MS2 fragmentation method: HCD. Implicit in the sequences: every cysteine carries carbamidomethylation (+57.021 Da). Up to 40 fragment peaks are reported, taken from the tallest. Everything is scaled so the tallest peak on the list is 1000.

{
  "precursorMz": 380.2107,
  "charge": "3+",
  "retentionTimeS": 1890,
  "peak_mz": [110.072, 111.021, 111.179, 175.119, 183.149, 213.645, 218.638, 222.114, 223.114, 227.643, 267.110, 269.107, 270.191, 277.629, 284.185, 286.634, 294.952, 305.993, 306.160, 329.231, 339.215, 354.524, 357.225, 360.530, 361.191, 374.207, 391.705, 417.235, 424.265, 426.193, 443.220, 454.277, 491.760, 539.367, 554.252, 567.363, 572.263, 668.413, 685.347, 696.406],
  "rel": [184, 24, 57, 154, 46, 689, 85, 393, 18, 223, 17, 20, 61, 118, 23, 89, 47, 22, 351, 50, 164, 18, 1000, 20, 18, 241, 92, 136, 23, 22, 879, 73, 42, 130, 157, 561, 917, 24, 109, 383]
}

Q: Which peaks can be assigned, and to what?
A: y1+ (175.12); y2+ (306.16); y3+ (443.22); y3++ (222.11); y4+ (572.26); y4++ (286.63); y5+ (685.35); y6++ (391.71); y8++ (491.76); b2+ (270.19); b3+ (357.23); b4+ (454.28); b4++ (227.64); b5+ (567.36); b5++ (284.19); b6+ (696.41); b7++ (417.24); y3-NH3+ (426.19); y4-H2O+ (554.25); y4-H2O++ (277.63); b3-H2O+ (339.22); b4-H2O++ (218.64); a3+ (329.23); a5+ (539.37); a6+ (668.41); parent-H2O+++ (374.21); internal-EH (267.11); internal-HM (269.11); H immonium (110.07)

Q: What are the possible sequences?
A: RLSPLEHMR
Probability: 99%

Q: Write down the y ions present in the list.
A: y1, y2, y3, y4, y5, y6 and y8.

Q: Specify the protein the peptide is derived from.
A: Rho GTPase-activating protein 44 (ARHGAP44, Q17R89), residues 791 to 799.

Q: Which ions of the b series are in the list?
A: b2, b3, b4, b5, b6 and b7.